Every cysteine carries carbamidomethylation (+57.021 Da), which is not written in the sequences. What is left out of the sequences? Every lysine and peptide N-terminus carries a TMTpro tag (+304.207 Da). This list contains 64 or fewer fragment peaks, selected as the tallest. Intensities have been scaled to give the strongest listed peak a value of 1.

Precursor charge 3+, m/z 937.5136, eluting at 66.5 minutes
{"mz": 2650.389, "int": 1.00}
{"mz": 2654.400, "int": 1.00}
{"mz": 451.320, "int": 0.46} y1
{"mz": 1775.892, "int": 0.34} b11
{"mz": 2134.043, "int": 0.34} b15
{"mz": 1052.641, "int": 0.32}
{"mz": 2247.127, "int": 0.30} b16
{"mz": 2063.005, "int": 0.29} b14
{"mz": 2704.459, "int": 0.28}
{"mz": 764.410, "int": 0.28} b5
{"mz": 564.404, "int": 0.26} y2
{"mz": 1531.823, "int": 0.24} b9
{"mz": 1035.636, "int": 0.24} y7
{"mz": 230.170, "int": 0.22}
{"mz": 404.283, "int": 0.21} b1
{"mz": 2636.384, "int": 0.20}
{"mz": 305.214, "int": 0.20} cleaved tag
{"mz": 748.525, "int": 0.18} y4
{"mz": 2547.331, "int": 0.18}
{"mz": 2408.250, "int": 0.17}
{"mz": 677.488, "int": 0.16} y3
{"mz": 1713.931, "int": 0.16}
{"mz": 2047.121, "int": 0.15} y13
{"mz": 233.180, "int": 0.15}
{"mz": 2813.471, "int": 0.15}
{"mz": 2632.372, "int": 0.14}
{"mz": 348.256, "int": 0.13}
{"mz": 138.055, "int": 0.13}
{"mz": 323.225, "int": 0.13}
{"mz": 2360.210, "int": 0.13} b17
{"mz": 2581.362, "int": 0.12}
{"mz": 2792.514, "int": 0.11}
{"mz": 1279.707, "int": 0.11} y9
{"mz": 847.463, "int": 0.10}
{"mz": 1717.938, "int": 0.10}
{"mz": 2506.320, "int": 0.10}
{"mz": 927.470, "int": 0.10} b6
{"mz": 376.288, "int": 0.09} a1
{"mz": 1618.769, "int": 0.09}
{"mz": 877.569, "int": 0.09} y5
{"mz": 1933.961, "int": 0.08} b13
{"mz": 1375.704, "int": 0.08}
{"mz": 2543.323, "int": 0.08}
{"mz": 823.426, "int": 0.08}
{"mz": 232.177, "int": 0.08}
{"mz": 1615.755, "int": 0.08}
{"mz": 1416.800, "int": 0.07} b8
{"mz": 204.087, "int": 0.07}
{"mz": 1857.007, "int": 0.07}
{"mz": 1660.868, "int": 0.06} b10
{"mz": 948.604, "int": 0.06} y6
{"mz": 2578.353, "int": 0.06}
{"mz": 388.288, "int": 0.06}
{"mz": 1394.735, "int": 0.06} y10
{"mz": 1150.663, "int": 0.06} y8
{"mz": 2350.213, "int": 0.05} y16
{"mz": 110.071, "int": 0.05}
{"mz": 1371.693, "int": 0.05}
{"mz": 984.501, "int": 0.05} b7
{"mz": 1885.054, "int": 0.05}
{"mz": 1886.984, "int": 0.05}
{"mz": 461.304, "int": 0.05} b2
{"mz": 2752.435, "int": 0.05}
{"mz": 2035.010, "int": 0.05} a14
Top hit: VGSTDYGKDEDSAEALLK
Confidence in the match: 0.99
Calculated mass: 2809.5167 Da
Intensity explained: 45%
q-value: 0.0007
Cleavage: one end was not made by the enzyme

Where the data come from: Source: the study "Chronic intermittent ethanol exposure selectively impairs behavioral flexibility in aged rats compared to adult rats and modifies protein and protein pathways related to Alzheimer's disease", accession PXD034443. The biological material was derived from Rattus norvegicus. Sample details: material: hippocampus; time: aged (70 weeks old at start); tmt mix: ethanol gavage and water gavage rats; fraction: 21. The sample was digested using trypsin. Acquisition instrument: Q Exactive HF.